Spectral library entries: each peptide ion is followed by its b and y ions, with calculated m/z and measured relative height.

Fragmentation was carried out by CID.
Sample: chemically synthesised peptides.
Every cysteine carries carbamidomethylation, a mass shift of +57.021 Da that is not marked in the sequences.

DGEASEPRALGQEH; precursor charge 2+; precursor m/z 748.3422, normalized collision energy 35
285.119 5 y2
302.098 4 b3
373.135 4 b4
405.714 1 y7(2+)
413.178 2 y3
454.241 9 y8(2+)
457.204 1 b9(2+)
460.167 2 b5
470.199 13 y4
513.746 1 b10(2+)
518.762 3 y9(2+)
542.257 1 b11(2+)
562.278 11 y10(2+)
583.283 6 y5
589.210 11 b6
597.797 39 y11(2+)
606.286 1 b12(2+)
654.321 7 y6
662.318 8 y12(2+)
670.807 3 b13(2+)
686.263 1 b7
690.829 100 y13(2+)
810.422 3 y7
842.364 5 b8
907.474 90 y8
913.401 7 b9
1026.485 21 b10
1036.517 11 y9
1083.506 5 b11
1123.549 14 y10
1194.586 6 y11
1211.565 19 b12
1323.629 3 y12
1340.608 49 b13

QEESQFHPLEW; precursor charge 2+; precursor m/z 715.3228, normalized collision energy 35
205.097 8 y1
258.108 6 b2
334.140 13 y2
341.171 1 y5(2+)
387.151 7 b3
443.688 1 b7(2+)
447.224 2 y3
474.183 5 b4
478.735 1 y7(2+)
492.215 1 b8(2+)
522.251 3 y8(2+)
544.277 100 y4
548.757 4 b9(2+)
586.772 7 y9(2+)
602.242 6 b5
613.278 75 b10(2+)
651.293 2 y10(2+)
681.336 43 y5
749.310 5 b6
828.404 51 y6
886.369 34 b7
956.462 16 y7
983.422 1 b8
1043.495 34 y8
1096.506 11 b9
1172.537 25 y9
1225.548 9 b10
1301.580 2 y10

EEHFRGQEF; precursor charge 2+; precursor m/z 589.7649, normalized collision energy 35
166.086 1 y1
259.092 2 b2
295.129 4 y2
350.164 3 b5(2+)
378.675 34 b6(2+)
392.193 1 y6(2+)
396.151 7 b3
423.187 1 y3
442.704 4 b7(2+)
460.722 100 y7(2+)
480.209 3 y4
507.225 53 b8(2+)
525.244 19 y8(2+)
543.220 2 b4
636.310 20 y5
699.321 6 b5
756.342 2 b6
783.378 34 y6
884.401 8 b7
920.437 7 y7
1013.444 2 b8
1049.480 1 y8

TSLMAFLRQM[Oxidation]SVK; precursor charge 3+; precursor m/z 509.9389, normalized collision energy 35
147.113 1 y1
189.087 4 b2
246.181 1 y2
302.171 2 b3
304.657 1 y5(2+)
382.708 1 y6(2+)
433.212 1 b4
439.250 2 y7(2+)
460.755 1 b8(2+)
504.249 10 b5
524.784 1 b9(2+)
548.303 11 y9(2+)
598.302 1 b10(2+)
608.307 1 y5
613.823 28 y10(2+)
641.818 1 b11(2+)
651.317 1 b6
670.365 100 y11(2+)
691.352 1 b12(2+)
713.881 8 y12(2+)
764.401 1 b7
764.408 1 y6
920.502 1 b8
1024.561 1 y8

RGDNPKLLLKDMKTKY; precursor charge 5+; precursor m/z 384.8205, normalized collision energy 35
155.592 1 y2(2+)
165.082 1 b3(2+)
180.444 1 y4(3+)
182.081 1 y1
206.116 1 y3(2+)
214.130 1 b2
222.104 1 b4(2+)
223.454 1 b6(3+)
224.125 1 y5(3+)
262.467 1 y6(3+)
270.163 1 y4(2+)
270.630 1 b5(2+)
298.843 1 b8(3+)
305.165 1 y7(3+)
310.176 1 y2
329.157 1 b3
335.683 54 y5(2+)
380.555 1 y9(3+)
391.219 1 b7(2+)
393.197 1 y6(2+)
417.579 3 b11(3+)
418.249 100 y10(3+)
443.200 2 b4
447.761 2 b8(2+)
457.244 1 y7(2+)
460.948 1 y11(3+)
493.299 1 y12(3+)
504.303 5 b9(2+)
513.786 3 y8(2+)
531.313 1 y13(3+)
537.640 1 b14(3+)
539.319 3 y4
540.253 1 b5
568.351 1 b10(2+)
569.655 1 y14(3+)
570.328 1 y9(2+)
588.662 1 y15(3+)
625.864 1 b11(2+)
626.870 1 y10(2+)
668.347 1 b6
670.359 1 y5
690.918 1 y11(2+)
691.385 1 b12(2+)
739.444 1 y12(2+)
781.432 1 b7
785.386 1 y6
796.466 1 y13(2+)
853.979 1 y14(2+)
894.516 1 b8
913.481 1 y7
1007.600 1 b9

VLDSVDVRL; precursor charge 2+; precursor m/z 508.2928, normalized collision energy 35
213.160 29 b2
288.203 10 y2
301.187 1 y5(2+)
328.187 14 b3
387.271 48 y3
402.217 2 y7(2+)
415.219 9 b4
442.745 16 b8(2+)
458.759 4 y8(2+)
502.298 6 y4
514.287 10 b5
601.367 15 y5
629.314 9 b6
688.399 21 y6
728.383 4 b7
803.426 100 y7
884.484 3 b8
916.510 4 y8

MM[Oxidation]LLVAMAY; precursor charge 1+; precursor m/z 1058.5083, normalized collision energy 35
384.159 1 y3
392.167 3 b3
455.196 1 y4
505.251 4 b4
554.264 2 y5
604.320 12 b5
667.348 1 y6
675.357 22 b6
780.432 2 y7
806.397 47 b7
877.434 100 b8
927.468 1 y8

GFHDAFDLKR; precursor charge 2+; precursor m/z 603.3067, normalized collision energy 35
175.119 3 y1
205.097 1 b2
303.214 2 y2
338.148 1 b6(2+)
339.700 1 y5(2+)
342.156 9 b3
375.219 1 y6(2+)
395.661 1 b7(2+)
416.298 18 y3
432.732 1 y7(2+)
452.203 1 b8(2+)
457.183 15 b4
501.262 100 y8(2+)
516.251 1 b9(2+)
528.220 10 b5
531.325 9 y4
574.796 9 y9(2+)
675.289 5 b6
678.393 17 y5
749.430 32 y6
790.315 13 b7
864.457 43 y7
903.400 6 b8
1001.516 4 y8
1031.495 6 b9

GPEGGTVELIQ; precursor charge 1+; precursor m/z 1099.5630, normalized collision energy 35
341.146 2 b4
373.245 1 y3
398.167 1 b5
499.215 2 b6
502.287 1 y4
598.283 6 b7
601.356 1 y5
702.403 1 y6
727.326 13 b8
759.425 4 y7
816.446 4 y8
840.410 38 b9
945.489 1 y9
953.494 100 b10
1042.542 1 y10

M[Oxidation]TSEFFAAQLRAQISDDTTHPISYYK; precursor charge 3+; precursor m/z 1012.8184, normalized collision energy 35
310.176 1 y2
336.122 2 b3
337.181 4 y5(2+)
454.237 5 y7(2+)
465.165 6 b4
473.239 7 y3
555.285 5 y9(2+)
560.271 17 y4
612.233 13 b5
670.312 6 y11(2+)
673.356 9 y5
685.332 5 b12(2+)
713.828 6 y12(2+)
749.361 21 b13(2+)
759.302 7 b6
770.370 79 y13(2+)
770.408 79 y6
805.903 13 b14(2+)
830.339 13 b7
834.399 15 y14(2+)
849.419 19 b15(2+)
869.918 23 y15(2+)
901.376 48 b8
906.933 20 b16(2+)
907.467 40 y7
947.968 27 y16(2+)
964.446 32 b17(2+)
1004.510 40 y17(2+)
1029.435 13 b9
1065.494 9 b19(2+)
1104.058 69 y19(2+)
1109.563 20 y9
1134.024 54 b20(2+)
1139.577 85 y20(2+)
1142.519 19 b10
1182.550 11 b21(2+)
1224.589 28 y10
1239.092 27 b22(2+)
1282.608 11 b23(2+)
1286.645 100 y22(2+)
1298.620 22 b11
1339.616 23 y11
1351.167 41 y23(2+)
1364.140 12 b24(2+)
1369.657 16 b12
1394.682 75 y24(2+)
1426.649 36 y12
1445.206 10 y25(2+)
1445.671 44 b25(2+)
1497.715 8 b13
1539.733 10 y13
1610.800 3 b14
1667.791 3 y14
1738.828 3 y15
1812.859 4 b16
1894.929 1 y16
1927.885 3 b17

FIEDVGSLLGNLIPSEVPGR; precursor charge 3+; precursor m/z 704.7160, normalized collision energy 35
232.140 1 y2
261.160 1 b2
279.156 1 y5(2+)
329.193 3 y3
371.198 42 y7(2+)
390.202 3 b3
428.262 8 y4
484.282 2 y9(2+)
505.229 5 b4
541.304 2 y10(2+)
557.304 6 y5
604.298 12 b5
626.356 7 y12(2+)
644.336 7 y6
661.319 5 b6
726.414 1 y14(2+)
741.389 100 y7
748.351 3 b7
754.925 6 y15(2+)
804.459 3 y16(2+)
854.473 5 y8
861.435 3 b8
926.494 2 y18(2+)
967.557 1 y9
974.519 2 b9
1031.541 1 b10
1081.600 1 y10
1138.621 1 y11
1145.584 1 b11
1258.668 4 b12
1371.752 12 b13
1607.911 1 y16
1783.948 1 b17

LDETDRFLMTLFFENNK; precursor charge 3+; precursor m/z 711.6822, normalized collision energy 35
229.118 2 b2
261.156 3 y2
326.158 1 y5(2+)
358.161 3 b3
375.199 9 y3
399.693 6 y6(2+)
439.206 3 b7(2+)
456.235 5 y7(2+)
459.209 1 b4
495.748 5 b8(2+)
504.241 18 y4
506.759 6 y8(2+)
561.268 13 b9(2+)
572.279 6 y9(2+)
574.235 4 b5
611.792 36 b10(2+)
628.821 3 y10(2+)
651.310 59 y5
668.334 57 b11(2+)
702.355 4 y11(2+)
730.337 3 b6
741.869 31 b12(2+)
780.406 5 y12(2+)
798.378 100 y6
815.403 12 b13(2+)
837.919 1 y13(2+)
877.405 6 b7
879.924 9 b14(2+)
888.443 4 y14(2+)
911.462 10 y7
936.945 6 b15(2+)
952.964 6 y15(2+)
990.489 8 b8
993.967 3 b16(2+)
1012.510 9 y8
1121.530 7 b9
1143.550 4 y9
1222.577 6 b10
1256.634 1 y10
1335.661 4 b11
1403.703 1 y11
1482.730 1 b12
1629.798 1 b13